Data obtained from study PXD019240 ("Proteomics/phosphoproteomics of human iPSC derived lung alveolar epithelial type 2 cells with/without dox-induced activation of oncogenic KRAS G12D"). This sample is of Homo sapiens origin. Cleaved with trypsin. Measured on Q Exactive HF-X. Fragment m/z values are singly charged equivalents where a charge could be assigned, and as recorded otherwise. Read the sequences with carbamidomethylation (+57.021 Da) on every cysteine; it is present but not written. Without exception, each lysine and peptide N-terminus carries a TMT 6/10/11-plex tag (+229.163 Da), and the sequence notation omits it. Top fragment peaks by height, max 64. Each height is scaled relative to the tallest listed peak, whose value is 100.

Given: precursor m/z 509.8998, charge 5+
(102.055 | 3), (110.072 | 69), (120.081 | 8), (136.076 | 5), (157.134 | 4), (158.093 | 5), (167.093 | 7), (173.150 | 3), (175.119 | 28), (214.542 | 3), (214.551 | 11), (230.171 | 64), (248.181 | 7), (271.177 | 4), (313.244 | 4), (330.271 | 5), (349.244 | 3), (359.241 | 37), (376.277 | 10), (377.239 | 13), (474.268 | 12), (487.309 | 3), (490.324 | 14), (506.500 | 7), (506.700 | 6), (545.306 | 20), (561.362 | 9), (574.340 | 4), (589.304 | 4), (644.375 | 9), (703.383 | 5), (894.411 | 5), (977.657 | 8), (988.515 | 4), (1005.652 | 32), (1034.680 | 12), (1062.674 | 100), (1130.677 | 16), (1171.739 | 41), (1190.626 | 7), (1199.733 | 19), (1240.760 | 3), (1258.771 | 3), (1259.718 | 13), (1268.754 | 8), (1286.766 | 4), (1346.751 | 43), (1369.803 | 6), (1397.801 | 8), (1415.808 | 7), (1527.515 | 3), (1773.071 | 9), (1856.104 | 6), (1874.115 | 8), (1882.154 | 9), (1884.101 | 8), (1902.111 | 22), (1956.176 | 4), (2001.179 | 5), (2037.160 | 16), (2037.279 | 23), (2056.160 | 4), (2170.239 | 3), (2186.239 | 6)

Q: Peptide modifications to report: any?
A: The answer is no.

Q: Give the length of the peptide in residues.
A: A total of 17 residues.

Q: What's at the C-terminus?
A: Arginine, i.e. R.

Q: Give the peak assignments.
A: 175.12 [y1]; 359.24 [y3]; 474.27 [y4]; 545.31 [y5]; 644.38 [y6]; 1130.68 [y8]; 1259.72 [y9]; 1346.75 [y10]; 2056.16 [y15]; 377.24 [b1]; 490.32 [b2]; 561.36 [b3]; 1005.65 [b5]; 1062.67 [b6]; 1199.73 [b7]; 1286.77 [b8]; 1415.81 [b9]; 1773.07 [b10]; 1902.11 [b11]; 2001.18 [b12]; 158.09 [y1-NH3]; 271.18 [y2-NH3]; 1268.75 [b8-H2O]; 1397.80 [b9-H2O]; 1884.10 [b11-H2O]; 349.24 [a1]; 977.66 [a5]; 1034.68 [a6]; 1171.74 [a7]; 1258.77 [a8]; 1874.12 [a11]; 506.50 [prec-NH3(5+)]; 487.31 [internal EK]; 574.34 [internal SEK]; 703.38 [internal SEKE]; 102.06 [E immonium]; 110.07 [H immonium]; 120.08 [F immonium]; 230.17 [intact tag]; 506.70 [prec-NH3(5+) 13C]

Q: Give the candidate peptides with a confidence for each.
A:
1) FLASKGHSEKEVADAIR: secure, 99%

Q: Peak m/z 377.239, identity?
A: Identity of m/z 377.239: b1 - the first residue (F), charge 1+.